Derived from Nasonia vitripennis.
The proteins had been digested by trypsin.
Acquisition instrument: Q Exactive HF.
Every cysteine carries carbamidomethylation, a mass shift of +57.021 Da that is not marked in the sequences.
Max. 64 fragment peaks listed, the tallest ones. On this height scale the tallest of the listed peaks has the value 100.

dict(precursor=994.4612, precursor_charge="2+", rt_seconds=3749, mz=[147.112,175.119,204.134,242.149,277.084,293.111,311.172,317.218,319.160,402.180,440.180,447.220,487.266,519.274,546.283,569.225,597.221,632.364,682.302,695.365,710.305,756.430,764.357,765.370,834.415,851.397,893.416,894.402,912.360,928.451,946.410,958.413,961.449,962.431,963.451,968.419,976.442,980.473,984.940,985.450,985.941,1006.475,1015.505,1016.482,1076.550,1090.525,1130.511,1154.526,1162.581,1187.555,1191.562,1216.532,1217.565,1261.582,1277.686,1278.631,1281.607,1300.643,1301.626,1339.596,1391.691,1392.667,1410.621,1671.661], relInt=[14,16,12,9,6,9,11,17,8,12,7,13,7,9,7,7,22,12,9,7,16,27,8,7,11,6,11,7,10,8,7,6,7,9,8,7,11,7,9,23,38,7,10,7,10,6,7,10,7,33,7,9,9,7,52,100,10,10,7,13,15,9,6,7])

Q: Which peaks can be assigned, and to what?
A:
147.112  y1+
317.218  y3+
519.274  y5+
569.225  b10-NH3++
597.221  b5+
632.364  y6+
710.305  b6+
834.415  y8+
912.360  b8+
963.451  y9+
985.450  parent-H2O++
985.941  parent-NH3++
1076.550  y10+
1191.562  y11+
1261.582  y12-NH3+
1278.631  y12+
1391.691  y13+
1671.661  b15+

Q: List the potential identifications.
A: CANNHISDLESDLSDGLK - high, 90%